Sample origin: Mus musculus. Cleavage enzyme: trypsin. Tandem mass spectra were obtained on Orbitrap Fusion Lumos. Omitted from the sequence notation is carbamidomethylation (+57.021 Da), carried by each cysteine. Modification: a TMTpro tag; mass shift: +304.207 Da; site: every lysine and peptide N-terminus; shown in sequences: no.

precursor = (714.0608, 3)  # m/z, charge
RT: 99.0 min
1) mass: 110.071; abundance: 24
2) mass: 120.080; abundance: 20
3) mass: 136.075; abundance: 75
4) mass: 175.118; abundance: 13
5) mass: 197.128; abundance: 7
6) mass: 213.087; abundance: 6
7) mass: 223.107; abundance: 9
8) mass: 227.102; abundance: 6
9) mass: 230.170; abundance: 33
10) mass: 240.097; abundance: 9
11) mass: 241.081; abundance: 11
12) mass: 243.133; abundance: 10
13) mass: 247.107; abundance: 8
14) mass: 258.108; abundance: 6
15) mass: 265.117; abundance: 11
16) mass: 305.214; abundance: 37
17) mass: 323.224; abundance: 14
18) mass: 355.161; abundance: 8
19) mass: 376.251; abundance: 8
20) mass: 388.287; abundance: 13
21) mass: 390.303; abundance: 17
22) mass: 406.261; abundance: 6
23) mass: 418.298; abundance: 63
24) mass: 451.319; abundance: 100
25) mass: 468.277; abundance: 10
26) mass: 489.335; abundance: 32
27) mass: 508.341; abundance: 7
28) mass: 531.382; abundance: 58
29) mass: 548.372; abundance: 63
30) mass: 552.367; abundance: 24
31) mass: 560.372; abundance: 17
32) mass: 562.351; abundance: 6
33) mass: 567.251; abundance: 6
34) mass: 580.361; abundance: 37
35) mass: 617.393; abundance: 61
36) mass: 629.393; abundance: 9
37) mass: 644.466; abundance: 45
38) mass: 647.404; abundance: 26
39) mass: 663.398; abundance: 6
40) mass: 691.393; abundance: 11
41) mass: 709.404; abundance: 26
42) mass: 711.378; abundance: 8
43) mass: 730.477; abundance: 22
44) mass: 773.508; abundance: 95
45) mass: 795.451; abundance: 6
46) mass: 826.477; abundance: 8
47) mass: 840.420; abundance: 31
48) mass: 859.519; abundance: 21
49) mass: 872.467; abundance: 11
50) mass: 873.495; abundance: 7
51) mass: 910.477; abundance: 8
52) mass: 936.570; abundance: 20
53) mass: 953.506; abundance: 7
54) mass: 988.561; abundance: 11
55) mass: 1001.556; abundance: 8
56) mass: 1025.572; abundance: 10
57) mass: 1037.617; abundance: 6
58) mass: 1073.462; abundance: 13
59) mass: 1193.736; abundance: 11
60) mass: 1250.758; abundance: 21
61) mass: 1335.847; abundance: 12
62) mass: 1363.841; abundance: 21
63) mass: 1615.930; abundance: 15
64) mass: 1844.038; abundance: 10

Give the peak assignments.
451.319 [y1 +K]; 580.361 [y2 +E]; 709.404 [y3 +E]; 872.467 [y4 +Y]; 418.298 [b1 +L]; 531.382 [b2 +L]; 644.466 [b3 +L]; 773.508 [b4 +E]; 936.570 [b5 +Y]; 1037.617 [b6 +T]; 562.351 [y2-H2O]; 691.393 [y3-H2O]; 390.303 [a1]; 243.133 [int(LE)]; 247.107 [int(YT-H2O)]; 265.117 [int(YT)]; 136.075 [imm Y]; 305.214 [cleaved tag]

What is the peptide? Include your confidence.
* LLLEYTGSSYEEK (prob. 0.99)
Likely also present: IAQLEEQLDNETK (3+, m/z 713.73): 489.335 [b2]; 552.367 [y2]; 617.393 [b3]; 730.477 [b4]; 795.451 [y4]; 859.519 [b5]; 910.477 [y5]; 988.561 [b6]